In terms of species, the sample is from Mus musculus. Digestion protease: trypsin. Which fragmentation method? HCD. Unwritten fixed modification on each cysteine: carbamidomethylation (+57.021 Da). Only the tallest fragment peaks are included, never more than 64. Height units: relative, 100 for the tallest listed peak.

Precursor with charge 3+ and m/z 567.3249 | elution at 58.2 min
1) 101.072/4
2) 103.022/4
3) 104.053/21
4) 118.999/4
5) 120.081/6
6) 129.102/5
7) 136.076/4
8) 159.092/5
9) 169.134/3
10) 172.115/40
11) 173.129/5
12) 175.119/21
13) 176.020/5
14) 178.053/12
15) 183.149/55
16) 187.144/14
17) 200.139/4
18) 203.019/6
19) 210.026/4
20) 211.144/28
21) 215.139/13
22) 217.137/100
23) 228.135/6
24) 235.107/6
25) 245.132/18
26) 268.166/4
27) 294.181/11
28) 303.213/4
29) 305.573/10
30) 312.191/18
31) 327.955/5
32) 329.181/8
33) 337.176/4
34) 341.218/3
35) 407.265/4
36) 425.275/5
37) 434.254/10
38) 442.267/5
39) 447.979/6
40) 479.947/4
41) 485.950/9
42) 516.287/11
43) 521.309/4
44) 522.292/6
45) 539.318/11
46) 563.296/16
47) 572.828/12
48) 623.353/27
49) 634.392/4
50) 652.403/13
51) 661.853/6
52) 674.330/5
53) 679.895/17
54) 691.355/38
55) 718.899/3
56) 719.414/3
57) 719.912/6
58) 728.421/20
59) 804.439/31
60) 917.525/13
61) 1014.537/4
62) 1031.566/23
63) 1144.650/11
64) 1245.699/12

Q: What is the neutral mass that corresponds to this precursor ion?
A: It comes to 1698.953 Da, via (m/z − 1.00728) × 3.

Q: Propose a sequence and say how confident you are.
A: MLPLTLNLLQEMKR
Certainty: firm, 99%

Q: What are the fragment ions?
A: 101.072: immonium Q; 104.053: immonium M; 175.119: y1; 183.149: int. LP-CO; 187.144: int. LT-CO; 200.139: int. LN-CO; 211.144: int. LP; 215.139: int. LT; 217.137: a2; 228.135: int. LN; 245.132: b2; 294.181: int. PLT-H2O; 303.213: y2; 312.191: int. PLT; 329.181: int. TLN; 337.176: y5-H2O^2; 341.218: int. LNL; 425.275: int. LPLT; 434.254: y3; 442.267: int. LTLN; 485.950: y12^3; 516.287: y8^2; 539.318: int. PLTLN; 563.296: y4; 572.828: y9^2; 623.353: y10^2; 652.403: int. PLTLNL; 674.330: y5-NH3; 679.895: y11^2; 691.355: y5; 719.414: y12-H2O^2; 719.912: y12-NH3^2; 728.421: y12^2; 804.439: y6; 917.525: y7; 1014.537: y8-NH3; 1031.566: y8; 1144.650: y9; 1245.699: y10